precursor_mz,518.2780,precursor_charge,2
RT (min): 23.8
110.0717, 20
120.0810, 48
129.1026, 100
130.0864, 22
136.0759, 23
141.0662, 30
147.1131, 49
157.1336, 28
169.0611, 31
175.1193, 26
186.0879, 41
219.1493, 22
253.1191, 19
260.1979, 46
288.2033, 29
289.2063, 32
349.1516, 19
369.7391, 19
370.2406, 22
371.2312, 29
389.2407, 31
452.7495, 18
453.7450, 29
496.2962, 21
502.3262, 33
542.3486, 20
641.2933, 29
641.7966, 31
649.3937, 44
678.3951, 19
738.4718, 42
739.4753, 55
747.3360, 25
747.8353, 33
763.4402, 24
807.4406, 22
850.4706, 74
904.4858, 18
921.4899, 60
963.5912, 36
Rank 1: ANSNFIELK (99%)
Mods: none; Cleavages seen: 7 of 8; From protein: S-adenosyl-L-methionine-dependent tRNA 4-demethylwyosine synthase (taw1, Q6LXB2); Location: 240-248; Taxon: Methanococcus maripaludis
Peak annotations:
147.1131 → y1 +K
260.1979 → y2 +L
389.2407 → y3 +E
502.3262 → y4 +I
649.3937 → y5 +F
763.4402 → y6 +N
850.4706 → y7 +S
186.0879 → b2 +AN
129.1026 → y1-H2O
130.0864 → y1-NH3
371.2312 → y3-H2O
169.0611 → b2-NH3
349.1516 → SNF internal
120.0810 → immonium F

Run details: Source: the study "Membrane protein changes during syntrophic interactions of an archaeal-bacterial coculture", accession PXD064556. Species in the dataset: Nitratidesulfovibrio vulgaris str. Hildenborough and Methanococcus maripaludis S2. Sample conditions: treatment: monoculture; material: whole cells; medium: CCMA medium, anaerobic, 37 °C; time: stationary phase. Protein cleavage by trypsin. Run on Orbitrap Exploris 480, fragmented with HCD.